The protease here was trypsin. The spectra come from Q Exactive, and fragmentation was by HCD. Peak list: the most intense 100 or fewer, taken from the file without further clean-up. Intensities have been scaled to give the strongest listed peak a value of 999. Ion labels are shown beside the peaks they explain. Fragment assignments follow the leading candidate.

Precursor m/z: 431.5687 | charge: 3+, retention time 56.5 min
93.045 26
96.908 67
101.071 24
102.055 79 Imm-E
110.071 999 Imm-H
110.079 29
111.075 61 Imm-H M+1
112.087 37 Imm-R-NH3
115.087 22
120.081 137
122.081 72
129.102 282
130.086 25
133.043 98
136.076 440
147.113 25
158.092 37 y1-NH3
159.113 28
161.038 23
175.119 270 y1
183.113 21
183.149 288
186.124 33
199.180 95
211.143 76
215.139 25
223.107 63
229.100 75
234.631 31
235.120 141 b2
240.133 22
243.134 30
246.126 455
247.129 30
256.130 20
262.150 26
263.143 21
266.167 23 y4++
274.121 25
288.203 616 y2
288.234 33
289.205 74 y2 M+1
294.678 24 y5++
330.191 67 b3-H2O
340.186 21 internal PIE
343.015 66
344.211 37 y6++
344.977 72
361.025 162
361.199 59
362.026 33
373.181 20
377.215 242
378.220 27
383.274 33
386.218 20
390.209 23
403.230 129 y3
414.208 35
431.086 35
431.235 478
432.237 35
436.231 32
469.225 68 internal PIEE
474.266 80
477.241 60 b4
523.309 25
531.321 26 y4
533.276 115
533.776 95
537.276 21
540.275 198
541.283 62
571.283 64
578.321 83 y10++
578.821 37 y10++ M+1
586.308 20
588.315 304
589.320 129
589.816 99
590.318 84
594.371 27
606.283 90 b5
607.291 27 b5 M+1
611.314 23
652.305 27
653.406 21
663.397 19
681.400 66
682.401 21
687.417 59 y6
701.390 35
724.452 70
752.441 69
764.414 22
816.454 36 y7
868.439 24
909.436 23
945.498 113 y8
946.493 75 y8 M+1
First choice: HPIEEVGKDLR
Posterior probability: 0.99
Runners-up: none in contention
Mass error: -3.2 ppm | Backbone bonds with an ion: 10 of 10 | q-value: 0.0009 | Measured neutral mass: 1291.684 Da | Order not fixed by the main ion series: none